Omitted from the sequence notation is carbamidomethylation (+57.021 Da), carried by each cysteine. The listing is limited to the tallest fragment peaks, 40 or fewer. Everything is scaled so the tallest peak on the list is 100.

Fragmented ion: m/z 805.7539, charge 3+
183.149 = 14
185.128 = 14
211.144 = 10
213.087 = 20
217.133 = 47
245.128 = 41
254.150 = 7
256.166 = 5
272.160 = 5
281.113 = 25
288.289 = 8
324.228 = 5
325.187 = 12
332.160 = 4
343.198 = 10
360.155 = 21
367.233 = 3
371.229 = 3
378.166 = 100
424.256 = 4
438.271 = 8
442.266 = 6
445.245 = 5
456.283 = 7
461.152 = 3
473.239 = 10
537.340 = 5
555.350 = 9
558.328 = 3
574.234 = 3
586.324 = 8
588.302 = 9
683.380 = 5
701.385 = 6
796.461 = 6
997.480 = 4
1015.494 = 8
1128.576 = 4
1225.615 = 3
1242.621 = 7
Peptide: AIASLVSDEELNPDFILPLPFD
Reliability: confident
Alternatives: none
Modifications: none | Molecular formula: C112H171N23O36 | Calculated monoisotopic mass: 2414.2257 Da | Error: +5.9 ppm | Share of listed intensity explained: 91% | Backbone bonds with an ion: 12 of 21 | Observed mass: 2414.240 Da | Cleavage: one end was not made by the enzyme | Residues whose order the peaks leave open: A1-I2, S7-E10, P13-I16, P18-L19, F21-D22
Ion assignments: int LP-28 = 183.149, b2 = 185.128, int LP = 211.144, int PD = 213.087, int PF-28 = 217.133, int PF = 245.128, int IAS-18 = 254.150, b3 = 256.166, int IAS = 272.160, y2 = 281.113, int ILP = 324.228, b4-18 = 325.187, b4 = 343.198, y3-18 = 360.155, int ASLV = 371.229, y3 = 378.166, b5-18 = 438.271, b5 = 456.283, int SDEE = 461.152, y4-18 = 473.239, b6-18 = 537.340, b6 = 555.350, int PDFIL = 586.324, y5 = 588.302, y6-18 = 683.380, y6 = 701.385, y7-18 = 796.461, b10-18 = 997.480, b10 = 1015.494, b11 = 1128.576, b12 = 1242.621

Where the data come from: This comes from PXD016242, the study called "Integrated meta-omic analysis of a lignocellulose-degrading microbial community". Experimental condition: organism: SEM1b microbial consortium (Ruminiclostridium thermocellum, Coprothermobacter proteolyticus, Methanothermobacter thermautotrophicus and others); material: cells from culture; medium: spruce cellulose medium; time: 23 h. Enzyme: trypsin. Spectra from Q Exactive, fragmentation method HCD.